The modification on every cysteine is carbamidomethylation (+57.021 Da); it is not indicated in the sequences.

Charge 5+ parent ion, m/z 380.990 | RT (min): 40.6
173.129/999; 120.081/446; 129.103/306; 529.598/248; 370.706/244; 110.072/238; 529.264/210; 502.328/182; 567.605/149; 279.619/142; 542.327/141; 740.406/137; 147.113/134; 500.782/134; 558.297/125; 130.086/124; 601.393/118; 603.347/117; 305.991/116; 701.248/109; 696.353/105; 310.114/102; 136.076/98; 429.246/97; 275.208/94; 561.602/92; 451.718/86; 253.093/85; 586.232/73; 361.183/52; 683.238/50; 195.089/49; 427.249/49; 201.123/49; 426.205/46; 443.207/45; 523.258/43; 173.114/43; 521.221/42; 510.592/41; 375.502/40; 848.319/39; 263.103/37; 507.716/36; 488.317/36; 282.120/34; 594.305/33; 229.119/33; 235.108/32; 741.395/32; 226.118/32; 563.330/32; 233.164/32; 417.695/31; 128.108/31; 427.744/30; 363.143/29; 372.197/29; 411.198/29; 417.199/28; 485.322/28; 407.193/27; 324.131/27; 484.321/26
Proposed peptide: SLN(deam)GHEFDFIHDVNKK
Reliability: fairly confident, 95%
Alternatives: SLNGHEFDFIHDVNKK selected as M+1, doubtful, 5%
The extra dalton could be deamidation or an isotope peak.
Calculated mass: 1899.9115 Da; Protein: Lactadherin (MFGE8, Q08431); Position in protein: 163-178; Species: Homo sapiens; Order taken from the database: S1-L2, G4-H5, E6-F7, V13-N14
Identified fragments for the first candidate: {"y1": 147.11, "y2": 275.21, "y4": 488.32, "y5": 603.35, "y6": 740.41, "y6^2": 370.71, "y7^2": 427.25, "y8^2": 500.78, "y9^2": 558.30, "y11^2": 696.35, "y13^3": 529.26, "y14^3": 567.61, "b2": 201.12, "y1-H2O": 129.10, "y1-NH3": 130.09, "a2": 173.13, "internal GH": 195.09, "internal LN(deam)": 229.12, "internal FD-CO": 235.11, "internal HD": 253.09, "internal FD": 263.10, "internal N(deam)GH": 310.11, "internal GHE": 324.13, "internal FDFI": 523.26, "immonium H": 110.07, "immonium F": 120.08, "y13^3 13C": 529.60}

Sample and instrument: The origin of the sample is Homo sapiens. Tandem mass spectra were obtained by HCD.